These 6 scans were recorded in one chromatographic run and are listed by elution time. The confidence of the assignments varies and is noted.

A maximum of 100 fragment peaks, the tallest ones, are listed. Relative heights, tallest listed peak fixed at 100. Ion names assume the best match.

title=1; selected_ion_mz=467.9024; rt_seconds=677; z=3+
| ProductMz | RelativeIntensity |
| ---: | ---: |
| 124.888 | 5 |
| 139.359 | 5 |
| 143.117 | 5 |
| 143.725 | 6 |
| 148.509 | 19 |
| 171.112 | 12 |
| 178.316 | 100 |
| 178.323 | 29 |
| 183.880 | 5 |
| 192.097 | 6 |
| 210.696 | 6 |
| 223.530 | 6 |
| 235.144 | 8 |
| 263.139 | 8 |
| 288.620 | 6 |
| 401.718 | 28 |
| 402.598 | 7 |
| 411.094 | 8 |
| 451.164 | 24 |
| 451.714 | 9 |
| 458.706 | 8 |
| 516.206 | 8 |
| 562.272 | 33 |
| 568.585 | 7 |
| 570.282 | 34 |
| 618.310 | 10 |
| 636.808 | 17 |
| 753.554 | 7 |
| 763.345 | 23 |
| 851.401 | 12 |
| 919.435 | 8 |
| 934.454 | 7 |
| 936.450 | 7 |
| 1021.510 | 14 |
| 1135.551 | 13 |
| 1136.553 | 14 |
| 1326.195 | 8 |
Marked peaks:
| m/z | ion |
|---|---|
| 570.282 | y10²⁺ |
| 562.272 | z10²⁺ |
| 263.139 | b2 +VY |
| 851.401 | c7 |
| 1021.510 | c9 +AV |
| 1135.551 | c10 +N |
| 636.808 | c11²⁺ +H |
| 235.144 | a2 |
| 1136.553 | c10+i |
Top candidate: VYAAYHEAVNHK (80%); or anything else (20%)
Observed mass: 1400.685 Da

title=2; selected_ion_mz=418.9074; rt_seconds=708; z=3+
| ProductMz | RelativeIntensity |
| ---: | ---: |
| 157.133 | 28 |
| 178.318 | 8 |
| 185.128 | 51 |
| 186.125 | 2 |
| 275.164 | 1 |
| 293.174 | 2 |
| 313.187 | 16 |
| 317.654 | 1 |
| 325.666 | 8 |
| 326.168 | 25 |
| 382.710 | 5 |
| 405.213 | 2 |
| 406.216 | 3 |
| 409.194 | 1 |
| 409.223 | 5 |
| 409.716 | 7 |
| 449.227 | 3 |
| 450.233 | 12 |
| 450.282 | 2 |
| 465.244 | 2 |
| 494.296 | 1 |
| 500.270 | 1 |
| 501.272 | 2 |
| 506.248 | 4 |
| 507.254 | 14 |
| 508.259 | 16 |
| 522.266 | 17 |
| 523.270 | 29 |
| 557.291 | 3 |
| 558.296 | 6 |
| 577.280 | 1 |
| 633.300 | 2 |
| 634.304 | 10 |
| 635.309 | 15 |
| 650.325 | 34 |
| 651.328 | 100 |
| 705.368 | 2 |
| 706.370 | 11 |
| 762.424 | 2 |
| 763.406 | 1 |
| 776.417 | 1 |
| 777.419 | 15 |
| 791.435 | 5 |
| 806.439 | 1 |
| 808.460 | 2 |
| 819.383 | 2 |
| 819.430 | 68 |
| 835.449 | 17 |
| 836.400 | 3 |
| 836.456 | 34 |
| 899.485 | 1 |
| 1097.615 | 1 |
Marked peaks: nothing assigned
Top candidate: unknown
Observed mass: 1253.700 Da
Several fragments fit a peptide of similar m/z: AIQGNGFK [z=2] - b2 185.128, b3 313.187, y4 465.244, y5 522.266, y6 650.325, y7 763.406

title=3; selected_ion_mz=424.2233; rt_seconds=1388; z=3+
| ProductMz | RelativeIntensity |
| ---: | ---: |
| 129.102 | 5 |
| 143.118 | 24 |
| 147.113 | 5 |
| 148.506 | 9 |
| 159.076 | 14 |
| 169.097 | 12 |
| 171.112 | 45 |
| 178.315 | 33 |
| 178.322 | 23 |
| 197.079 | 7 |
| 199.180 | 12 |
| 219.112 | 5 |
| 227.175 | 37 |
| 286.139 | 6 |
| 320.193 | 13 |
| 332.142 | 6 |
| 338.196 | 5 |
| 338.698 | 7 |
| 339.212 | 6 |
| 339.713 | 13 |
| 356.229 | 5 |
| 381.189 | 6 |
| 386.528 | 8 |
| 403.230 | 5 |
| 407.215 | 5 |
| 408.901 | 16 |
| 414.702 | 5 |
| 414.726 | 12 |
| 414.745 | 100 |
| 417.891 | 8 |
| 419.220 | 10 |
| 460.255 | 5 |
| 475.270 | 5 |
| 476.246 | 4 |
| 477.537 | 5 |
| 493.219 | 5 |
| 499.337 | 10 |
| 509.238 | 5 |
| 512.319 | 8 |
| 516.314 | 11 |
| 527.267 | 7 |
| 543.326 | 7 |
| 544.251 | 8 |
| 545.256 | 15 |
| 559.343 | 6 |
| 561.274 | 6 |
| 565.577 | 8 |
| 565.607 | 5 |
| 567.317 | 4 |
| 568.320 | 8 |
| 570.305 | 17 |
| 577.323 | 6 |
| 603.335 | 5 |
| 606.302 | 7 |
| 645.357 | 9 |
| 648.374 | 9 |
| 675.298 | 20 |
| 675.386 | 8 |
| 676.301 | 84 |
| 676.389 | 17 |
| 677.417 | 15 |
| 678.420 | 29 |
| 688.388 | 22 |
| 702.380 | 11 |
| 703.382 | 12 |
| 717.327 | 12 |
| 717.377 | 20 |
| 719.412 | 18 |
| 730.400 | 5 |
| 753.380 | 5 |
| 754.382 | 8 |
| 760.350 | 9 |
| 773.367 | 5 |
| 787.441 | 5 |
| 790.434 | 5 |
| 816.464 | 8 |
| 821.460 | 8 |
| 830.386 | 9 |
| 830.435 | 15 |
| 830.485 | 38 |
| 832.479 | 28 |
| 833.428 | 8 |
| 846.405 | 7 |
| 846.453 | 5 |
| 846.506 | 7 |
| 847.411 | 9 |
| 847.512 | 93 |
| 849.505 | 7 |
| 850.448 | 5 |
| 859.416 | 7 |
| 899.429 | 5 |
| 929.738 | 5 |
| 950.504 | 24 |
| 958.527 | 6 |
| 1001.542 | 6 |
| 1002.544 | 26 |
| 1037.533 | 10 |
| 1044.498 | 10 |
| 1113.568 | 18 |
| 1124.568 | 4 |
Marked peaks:
| m/z | ion |
|---|---|
| 386.528 | y10³⁺ |
| 760.350 | z6 |
| 859.416 | z7 +V |
| 1044.498 | z9 +QG |
| 356.229 | c3 +LPQ |
| 512.319 | c5 +GV |
| 821.460 | c8 +TAH |
| 950.504 | c9 +E |
| 1113.568 | c10 +Y |
Top candidate: LPQGVTAHEYR (50%); or anything else (50%)
Observed mass: 1269.648 Da

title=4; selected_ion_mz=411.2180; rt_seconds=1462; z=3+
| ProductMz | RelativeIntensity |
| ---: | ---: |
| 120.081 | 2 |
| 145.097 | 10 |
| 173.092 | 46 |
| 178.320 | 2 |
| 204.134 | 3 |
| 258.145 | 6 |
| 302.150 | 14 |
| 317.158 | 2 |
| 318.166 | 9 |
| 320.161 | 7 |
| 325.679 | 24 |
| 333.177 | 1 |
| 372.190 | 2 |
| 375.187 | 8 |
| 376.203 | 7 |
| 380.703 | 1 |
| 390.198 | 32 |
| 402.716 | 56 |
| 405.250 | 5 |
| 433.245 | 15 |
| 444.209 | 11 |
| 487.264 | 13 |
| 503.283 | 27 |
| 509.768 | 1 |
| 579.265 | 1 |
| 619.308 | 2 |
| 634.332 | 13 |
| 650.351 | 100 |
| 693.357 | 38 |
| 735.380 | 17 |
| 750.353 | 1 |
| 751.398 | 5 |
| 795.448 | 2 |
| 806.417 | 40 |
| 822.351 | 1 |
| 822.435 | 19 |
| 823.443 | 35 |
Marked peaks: nothing assigned
Top candidate: no confident match
Observed mass: 1230.632 Da
Several fragments fit a peptide of similar m/z: ATFLGEGK [z=2] - b2 173.092, y2 204.134, b3 320.161, y3 333.177, y4 390.198, b4 433.245, y5 503.283, b6 619.308, y6 650.351, y7 751.398

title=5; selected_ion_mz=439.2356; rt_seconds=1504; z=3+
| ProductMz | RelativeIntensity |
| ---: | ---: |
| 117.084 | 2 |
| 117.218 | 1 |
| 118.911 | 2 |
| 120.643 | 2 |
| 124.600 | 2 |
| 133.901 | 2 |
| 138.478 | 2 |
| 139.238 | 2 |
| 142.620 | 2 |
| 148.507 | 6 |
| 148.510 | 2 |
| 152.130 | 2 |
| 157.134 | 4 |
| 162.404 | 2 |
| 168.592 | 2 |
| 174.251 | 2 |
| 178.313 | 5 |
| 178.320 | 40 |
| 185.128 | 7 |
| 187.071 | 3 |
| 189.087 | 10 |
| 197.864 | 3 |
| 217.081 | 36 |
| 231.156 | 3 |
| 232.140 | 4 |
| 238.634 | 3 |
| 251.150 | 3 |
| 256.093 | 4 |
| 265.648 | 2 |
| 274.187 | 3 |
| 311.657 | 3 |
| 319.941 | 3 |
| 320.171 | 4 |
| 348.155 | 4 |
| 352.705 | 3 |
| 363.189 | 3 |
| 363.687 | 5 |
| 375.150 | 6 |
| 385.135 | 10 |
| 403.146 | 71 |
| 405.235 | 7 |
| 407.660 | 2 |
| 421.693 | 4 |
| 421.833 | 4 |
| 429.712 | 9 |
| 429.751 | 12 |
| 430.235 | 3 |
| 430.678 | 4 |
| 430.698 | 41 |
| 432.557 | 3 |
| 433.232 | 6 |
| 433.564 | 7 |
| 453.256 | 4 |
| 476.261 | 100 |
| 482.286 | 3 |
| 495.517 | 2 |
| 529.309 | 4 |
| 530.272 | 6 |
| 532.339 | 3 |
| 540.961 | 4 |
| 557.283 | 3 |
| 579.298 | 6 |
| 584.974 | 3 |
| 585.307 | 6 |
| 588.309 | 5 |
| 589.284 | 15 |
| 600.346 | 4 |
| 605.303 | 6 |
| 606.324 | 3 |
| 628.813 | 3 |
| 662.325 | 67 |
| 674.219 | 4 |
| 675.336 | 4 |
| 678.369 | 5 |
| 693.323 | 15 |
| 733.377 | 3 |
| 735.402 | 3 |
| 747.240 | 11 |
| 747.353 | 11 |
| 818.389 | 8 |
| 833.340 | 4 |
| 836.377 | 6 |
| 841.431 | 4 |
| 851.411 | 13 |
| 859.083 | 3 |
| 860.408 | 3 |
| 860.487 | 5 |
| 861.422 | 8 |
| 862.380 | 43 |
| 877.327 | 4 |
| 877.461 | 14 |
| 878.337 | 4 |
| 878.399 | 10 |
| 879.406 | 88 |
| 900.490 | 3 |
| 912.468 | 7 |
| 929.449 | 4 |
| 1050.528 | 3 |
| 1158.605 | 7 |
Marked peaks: nothing assigned
Top candidate: unknown
Observed mass: 1314.685 Da

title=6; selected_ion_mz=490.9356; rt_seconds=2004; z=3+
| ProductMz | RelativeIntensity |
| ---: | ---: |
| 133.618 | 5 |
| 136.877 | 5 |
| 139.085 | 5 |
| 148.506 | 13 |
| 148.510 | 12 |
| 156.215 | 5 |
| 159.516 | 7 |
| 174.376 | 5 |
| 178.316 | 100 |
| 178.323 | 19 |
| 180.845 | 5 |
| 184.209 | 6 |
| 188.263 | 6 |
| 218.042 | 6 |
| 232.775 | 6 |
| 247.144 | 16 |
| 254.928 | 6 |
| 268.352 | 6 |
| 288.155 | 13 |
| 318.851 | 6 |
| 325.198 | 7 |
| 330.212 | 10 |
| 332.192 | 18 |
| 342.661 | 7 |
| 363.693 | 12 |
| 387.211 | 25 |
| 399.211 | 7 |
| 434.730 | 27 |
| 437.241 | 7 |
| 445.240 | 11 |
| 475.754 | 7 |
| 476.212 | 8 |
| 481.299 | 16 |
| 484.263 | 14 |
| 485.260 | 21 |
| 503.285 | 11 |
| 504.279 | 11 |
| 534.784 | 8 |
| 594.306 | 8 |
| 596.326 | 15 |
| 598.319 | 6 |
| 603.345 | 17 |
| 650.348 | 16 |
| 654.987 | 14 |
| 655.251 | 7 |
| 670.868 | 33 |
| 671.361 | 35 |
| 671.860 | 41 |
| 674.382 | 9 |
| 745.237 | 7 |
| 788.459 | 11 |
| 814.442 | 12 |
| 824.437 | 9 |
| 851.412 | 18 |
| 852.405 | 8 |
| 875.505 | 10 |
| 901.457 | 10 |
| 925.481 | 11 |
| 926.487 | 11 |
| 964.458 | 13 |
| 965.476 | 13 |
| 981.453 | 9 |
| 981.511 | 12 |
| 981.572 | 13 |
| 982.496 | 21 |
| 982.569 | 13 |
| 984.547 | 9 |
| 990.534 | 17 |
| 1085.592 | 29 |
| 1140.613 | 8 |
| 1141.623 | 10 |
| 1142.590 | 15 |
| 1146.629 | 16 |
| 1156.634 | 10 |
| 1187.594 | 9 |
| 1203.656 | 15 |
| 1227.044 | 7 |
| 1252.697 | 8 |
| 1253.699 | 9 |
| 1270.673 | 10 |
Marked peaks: nothing assigned
Top candidate: no confident match
Observed mass: 1469.785 Da

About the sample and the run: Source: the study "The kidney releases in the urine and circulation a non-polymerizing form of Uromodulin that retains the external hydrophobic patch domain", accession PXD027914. Sample details: organism: Homo sapiens; method: Orbitrap Fusion Lumos, trypsin digest, EThcD. Proteins were proteolysed with trypsin. Precursors were fragmented using EThcD.